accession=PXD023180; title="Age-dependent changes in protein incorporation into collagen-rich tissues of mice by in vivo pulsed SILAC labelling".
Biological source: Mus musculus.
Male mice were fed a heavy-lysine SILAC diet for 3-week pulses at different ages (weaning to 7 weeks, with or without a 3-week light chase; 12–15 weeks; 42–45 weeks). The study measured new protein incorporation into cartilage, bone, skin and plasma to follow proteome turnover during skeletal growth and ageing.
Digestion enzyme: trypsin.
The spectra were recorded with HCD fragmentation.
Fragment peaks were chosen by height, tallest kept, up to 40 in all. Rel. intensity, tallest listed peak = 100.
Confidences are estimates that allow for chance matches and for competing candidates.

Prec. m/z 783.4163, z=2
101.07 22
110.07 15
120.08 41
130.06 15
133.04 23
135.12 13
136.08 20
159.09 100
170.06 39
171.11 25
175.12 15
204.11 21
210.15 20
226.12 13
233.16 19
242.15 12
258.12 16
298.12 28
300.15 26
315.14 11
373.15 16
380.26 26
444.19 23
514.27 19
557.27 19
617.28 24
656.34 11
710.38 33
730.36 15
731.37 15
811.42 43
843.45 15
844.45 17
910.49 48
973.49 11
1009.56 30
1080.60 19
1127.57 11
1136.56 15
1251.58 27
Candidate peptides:
1. LGEWAVVTGGTDGIGK(+6): high
Modifications: a heavy SILAC label on K16 | Chemical formula: C63[13C]6H110N18O23 | Calculated mass: 1564.8193 Da | Explained intensity: 50% | Bonds covered: 9 of 15 | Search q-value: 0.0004 | Measured neutral mass: 1564.818 Da | Residues the ladder does not order: L1-G2, G9-D12, G13-I14, G15-K16
Matched peaks: 210.15 y2, 380.26 y4, 710.38 y8, 811.42 y9, 910.49 y10, 1009.56 y11, 1080.60 y12, 171.11 b2, 300.15 b3, 557.27 b5, 656.34 b6, 135.12 y1-18, 258.12 int WA, 373.15 int GEW, 444.19 int GEWA, 159.09 immonium W